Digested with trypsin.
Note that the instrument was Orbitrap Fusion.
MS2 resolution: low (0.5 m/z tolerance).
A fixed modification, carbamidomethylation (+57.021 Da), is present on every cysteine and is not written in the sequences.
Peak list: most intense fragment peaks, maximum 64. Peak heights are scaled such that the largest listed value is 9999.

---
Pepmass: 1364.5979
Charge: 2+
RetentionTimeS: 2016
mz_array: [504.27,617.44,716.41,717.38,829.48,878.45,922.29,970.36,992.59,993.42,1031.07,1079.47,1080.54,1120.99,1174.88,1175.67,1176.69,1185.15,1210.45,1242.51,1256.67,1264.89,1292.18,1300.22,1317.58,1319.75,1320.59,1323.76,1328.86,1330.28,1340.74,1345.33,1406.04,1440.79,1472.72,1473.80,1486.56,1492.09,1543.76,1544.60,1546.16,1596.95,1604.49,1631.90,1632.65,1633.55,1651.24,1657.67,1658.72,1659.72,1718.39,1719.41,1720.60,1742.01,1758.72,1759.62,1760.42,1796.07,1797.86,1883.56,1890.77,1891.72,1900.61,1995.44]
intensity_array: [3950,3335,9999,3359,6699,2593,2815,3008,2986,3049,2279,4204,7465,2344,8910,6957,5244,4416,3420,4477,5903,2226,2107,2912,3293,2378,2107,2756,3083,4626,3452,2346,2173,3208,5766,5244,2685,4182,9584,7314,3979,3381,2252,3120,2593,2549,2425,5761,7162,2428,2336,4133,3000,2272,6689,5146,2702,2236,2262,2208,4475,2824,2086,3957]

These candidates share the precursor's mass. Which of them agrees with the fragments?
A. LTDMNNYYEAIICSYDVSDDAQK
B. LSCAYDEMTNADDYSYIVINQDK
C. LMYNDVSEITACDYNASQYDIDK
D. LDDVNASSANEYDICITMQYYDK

LSCAYDEMTNADDYSYIVINQDK, option B. Number of matched b and y ions: 1 for A, 16 for B, 2 for C and 2 for D.

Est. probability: 0.99
Ions assigned:
ion	m/z
y4	504.27
y5	617.44
y6	716.41
y6 13C	717.38
y7	829.48
b8	970.36
y8	992.59
y9	1079.47
y10	1242.51
b11	1256.67
y21(2+)	1264.89
y12	1472.72
y12 13C	1473.80
b13	1486.56
y13	1543.76
y13 13C	1544.60
b14-NH3	1632.65
b14-NH3 13C	1633.55
y14	1657.67
y14 13C	1658.72
y15	1758.72
y15 13C	1759.62